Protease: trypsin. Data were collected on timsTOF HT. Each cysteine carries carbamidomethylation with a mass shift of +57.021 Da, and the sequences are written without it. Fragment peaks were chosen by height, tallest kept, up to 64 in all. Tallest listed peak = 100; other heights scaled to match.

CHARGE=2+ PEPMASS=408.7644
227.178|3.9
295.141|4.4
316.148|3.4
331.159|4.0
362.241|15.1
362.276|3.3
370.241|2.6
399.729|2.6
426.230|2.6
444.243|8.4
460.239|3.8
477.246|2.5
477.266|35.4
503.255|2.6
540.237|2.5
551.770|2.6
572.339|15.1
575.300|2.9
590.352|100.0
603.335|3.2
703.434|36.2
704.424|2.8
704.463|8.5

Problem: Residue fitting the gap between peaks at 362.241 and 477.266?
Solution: Gap: 115.025 | Match: asparagine (N) with deamidation | Residue mass: 115.027

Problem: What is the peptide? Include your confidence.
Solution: ILLN(+0.98)SKK [high, 98%]

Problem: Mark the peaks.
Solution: {"y3": 362.241, "y4": 477.266, "y5": 590.352, "y6": 703.434, "b2": 227.178, "y4-NH3": 460.239, "y5-H2O": 572.339, "internal-LN(+0.98)S": 316.148, "internal-LN(+0.98)SK": 444.243}